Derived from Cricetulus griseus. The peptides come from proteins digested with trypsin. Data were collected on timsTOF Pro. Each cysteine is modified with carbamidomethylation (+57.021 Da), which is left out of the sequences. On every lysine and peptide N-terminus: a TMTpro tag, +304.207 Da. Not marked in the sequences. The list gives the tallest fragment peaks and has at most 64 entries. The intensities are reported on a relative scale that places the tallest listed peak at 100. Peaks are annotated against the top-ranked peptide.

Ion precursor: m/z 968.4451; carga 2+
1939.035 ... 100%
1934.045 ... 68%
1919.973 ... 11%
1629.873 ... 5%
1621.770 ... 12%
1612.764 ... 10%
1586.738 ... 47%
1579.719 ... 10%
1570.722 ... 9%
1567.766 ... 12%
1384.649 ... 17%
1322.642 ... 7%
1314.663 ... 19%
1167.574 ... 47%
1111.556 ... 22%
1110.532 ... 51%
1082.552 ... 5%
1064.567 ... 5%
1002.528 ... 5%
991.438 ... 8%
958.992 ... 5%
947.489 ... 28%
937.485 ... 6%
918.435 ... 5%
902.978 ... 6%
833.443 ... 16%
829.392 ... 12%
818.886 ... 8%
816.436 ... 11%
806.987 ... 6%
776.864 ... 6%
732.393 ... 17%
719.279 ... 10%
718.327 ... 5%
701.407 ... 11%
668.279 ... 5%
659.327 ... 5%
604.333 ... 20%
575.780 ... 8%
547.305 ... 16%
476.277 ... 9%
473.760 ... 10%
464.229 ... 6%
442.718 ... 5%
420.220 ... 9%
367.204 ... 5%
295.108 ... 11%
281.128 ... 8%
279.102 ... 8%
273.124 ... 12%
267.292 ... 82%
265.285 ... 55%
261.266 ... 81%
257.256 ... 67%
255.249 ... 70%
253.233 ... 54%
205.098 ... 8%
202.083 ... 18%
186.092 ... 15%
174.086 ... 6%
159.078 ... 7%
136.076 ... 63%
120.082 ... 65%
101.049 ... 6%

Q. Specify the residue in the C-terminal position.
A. E (glutamate).

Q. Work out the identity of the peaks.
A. 279.102 is y2; 476.277 is b2; 547.305 is b3; 604.333 is b4; 732.393 is b5; 833.443 is b6; 947.489 is b7; 1110.532 is b8; 1167.574 is b9; 1314.663 is b10; 1586.738 is b13; 1082.552 is a8; 120.082 is imm F; 136.076 is imm Y

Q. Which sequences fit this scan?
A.
- GNAGQTNYGFANSAME: confident

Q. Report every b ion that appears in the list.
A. b2, b3, b4, b5, b6, b7, b8, b9, b10 and b13.